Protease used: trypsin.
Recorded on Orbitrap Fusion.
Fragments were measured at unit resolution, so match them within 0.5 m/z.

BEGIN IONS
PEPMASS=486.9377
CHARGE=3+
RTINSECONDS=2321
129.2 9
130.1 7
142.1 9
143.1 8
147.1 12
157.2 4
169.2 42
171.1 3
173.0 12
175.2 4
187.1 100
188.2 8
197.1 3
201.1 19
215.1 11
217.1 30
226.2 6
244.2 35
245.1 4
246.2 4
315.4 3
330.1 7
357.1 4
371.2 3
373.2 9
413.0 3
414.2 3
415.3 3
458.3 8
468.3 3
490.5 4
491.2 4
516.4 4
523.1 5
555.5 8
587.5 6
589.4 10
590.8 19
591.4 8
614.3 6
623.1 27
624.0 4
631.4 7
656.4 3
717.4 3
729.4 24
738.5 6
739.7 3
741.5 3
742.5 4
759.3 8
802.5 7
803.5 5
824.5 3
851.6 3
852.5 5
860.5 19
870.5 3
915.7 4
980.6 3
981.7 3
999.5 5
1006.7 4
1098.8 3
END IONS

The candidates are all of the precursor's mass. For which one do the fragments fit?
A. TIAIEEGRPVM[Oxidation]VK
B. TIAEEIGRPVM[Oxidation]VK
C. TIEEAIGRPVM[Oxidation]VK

TIAEEIGRPVM[Oxidation]VK, listed as B.

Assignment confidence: near certain
Ions assigned: 147.1 [y1] | 246.2 [y2] | 589.4 [y5] | 373.2 [y6++] | 802.5 [y7] | 915.7 [y8] | 458.3 [y8++] | 523.1 [y9++] | 587.5 [y10++] | 623.1 [y11++] | 215.1 [b2] | 870.5 [b8] | 129.2 [y1-H2O] | 187.1 [a2]